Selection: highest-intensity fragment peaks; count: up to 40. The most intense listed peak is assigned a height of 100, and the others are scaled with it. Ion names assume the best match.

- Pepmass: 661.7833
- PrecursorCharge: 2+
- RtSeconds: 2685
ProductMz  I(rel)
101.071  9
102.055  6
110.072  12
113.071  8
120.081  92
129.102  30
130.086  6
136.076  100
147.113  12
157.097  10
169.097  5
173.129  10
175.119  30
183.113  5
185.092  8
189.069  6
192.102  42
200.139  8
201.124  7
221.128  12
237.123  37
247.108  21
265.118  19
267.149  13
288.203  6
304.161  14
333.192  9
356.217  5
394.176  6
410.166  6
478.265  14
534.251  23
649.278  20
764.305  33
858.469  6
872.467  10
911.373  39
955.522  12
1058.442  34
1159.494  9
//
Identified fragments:
136.076: immonium Y
120.081: immonium F
911.373: y7
237.123: a2
1058.442: y8
764.305: y6
175.119: y1
534.251: y4
247.108: b2-H2O
649.278: y5
265.118: b2
304.161: y2
1159.494: y9
394.176: b3-H2O
102.055: immonium E
Assignment: YTFFDDTEER
Est. probability: 99%
Mods: none; Error: +4.4 ppm; Explained intensity: 64%; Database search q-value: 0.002; Protein: LD14924p (Nxf3, Q8IQK4); Location: 351-360; Observed mass: 1321.552 Da; Termini: one end was not made by the enzyme

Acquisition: The analysed material came from Drosophila melanogaster. Sample conditions: strain: w1118; material: ovary; genotype: wild type (control); time: 3-5 days old; treatment: Nxf3 immunoprecipitation; extract: anti-Nxf3 immunoprecipitate, on-bead trypsin digest. Protease for the digest: trypsin. Peptides were fragmented with HCD and the spectra were recorded on Q Exactive HF.